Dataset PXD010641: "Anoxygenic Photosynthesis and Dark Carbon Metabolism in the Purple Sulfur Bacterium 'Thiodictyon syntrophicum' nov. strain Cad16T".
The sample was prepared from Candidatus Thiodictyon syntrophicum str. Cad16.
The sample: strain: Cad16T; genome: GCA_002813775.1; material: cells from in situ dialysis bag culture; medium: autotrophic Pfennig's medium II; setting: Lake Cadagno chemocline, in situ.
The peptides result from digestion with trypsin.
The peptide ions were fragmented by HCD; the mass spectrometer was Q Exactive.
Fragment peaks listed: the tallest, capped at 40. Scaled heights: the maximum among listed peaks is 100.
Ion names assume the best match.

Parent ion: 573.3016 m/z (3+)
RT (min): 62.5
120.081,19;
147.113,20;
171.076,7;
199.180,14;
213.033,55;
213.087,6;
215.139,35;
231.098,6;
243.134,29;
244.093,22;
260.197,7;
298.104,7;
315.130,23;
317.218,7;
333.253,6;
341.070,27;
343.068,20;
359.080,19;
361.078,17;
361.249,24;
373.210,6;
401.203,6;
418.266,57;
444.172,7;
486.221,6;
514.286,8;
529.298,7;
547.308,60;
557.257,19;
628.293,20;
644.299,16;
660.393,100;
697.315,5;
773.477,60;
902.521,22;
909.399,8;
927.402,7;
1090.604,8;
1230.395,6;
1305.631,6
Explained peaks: 147.113 is y_1, 213.087 is int. TE-H2O, 215.139 is a_2, 231.098 is int. TE, 243.134 is b_2, 244.093 is int. DQ, 260.197 is y_2, 315.130 is int. DQA, 317.218 is y_3, 401.203 is int. LETG, 418.266 is y_4, 444.172 is int. EDQA, 486.221 is b_4, 529.298 is y_5-H2O, 547.308 is y_5, 557.257 is b_5, 628.293 is b_6, 660.393 is y_6, 697.315 is b_7-H2O, 773.477 is y_7, 902.521 is y_8, 927.402 is b_9-H2O, 1090.604 is y_10
Proposed sequence: LEDQAASTEILETGIK
How sure: 99%
Precursor error: +2.8 ppm
Explained intensity: 67%
Backbone bonds with an ion: 12 of 15
From protein: ATP synthase subunit beta (atpD, A0A2K8UHI3)
Residues: 115-130
Neutral mass: 1716.883 Da
Order not fixed by the main ion series: L1-E2, D3-Q4, S7-T8